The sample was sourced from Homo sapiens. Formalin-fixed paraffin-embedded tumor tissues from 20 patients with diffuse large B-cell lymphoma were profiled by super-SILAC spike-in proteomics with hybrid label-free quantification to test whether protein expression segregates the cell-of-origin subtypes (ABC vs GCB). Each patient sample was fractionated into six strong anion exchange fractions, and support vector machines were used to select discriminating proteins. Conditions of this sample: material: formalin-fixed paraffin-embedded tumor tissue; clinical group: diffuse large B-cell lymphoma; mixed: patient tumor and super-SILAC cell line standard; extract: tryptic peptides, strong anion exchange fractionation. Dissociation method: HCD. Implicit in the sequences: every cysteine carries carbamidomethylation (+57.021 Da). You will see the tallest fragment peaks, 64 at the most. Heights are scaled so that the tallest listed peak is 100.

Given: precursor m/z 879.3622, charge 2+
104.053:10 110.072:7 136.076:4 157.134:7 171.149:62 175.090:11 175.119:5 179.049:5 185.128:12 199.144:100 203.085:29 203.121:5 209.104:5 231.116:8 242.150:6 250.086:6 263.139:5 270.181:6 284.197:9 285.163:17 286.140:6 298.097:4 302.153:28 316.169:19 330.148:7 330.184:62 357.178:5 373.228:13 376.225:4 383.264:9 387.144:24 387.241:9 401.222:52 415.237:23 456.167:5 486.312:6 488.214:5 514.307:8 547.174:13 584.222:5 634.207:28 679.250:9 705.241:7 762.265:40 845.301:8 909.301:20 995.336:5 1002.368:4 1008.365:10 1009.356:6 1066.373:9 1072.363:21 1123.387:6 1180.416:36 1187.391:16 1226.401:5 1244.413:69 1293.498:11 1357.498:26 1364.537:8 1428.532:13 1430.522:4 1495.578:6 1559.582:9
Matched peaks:
  179.049 y1
  250.086 y2
  387.144 y3
  547.174 y4
  634.207 y5
  705.241 y6
  762.265 y7
  909.301 y8
  1072.363 y9
  1187.391 y10
  1244.413 y11
  1357.498 y12
  679.250 y12²⁺
  1428.532 y13
  1559.582 y14
  199.144 b2
  330.184 b3
  401.222 b4
  514.307 b5
  845.301 y8-CH4SO
  1008.365 y9-CH4SO
  1123.387 y10-CH4SO
  1180.416 y11-CH4SO
  1226.401 y11-H2O
  1293.498 y12-CH4SO
  1364.537 y13-CH4SO
  1495.578 y14-CH4SO
  171.149 a2
  373.228 a4
  486.312 a5
  157.134 int. AL-CO
  175.090 int. MA-CO
  185.128 int. AL
  203.085 int. MA
  203.121 int. VM-CO
  209.104 int. HA
  231.116 int. VM
  242.150 int. ALG
  286.140 int. LGD
  298.097 int. CH
  302.153 int. VMA
  316.169 int. MAL
  357.178 int. ALGD
  415.237 int. VMAL
  456.167 int. ASCH
  104.053 imm(M)
  110.072 imm(H)
  136.076 imm(Y)
Likeliest peptide: VVMALGDYM(+15.99)GASCHAC
Chance of being right: 99%
PTMs: oxidation on M9; Formula: C71H112N20O24S4; Explained intensity: 89%; From protein: Eukaryotic initiation factor 4A-I (EIF4A1, P60842); Species: Homo sapiens; Neutral mass: 1756.710 Da; Order not fixed by the main ion series: none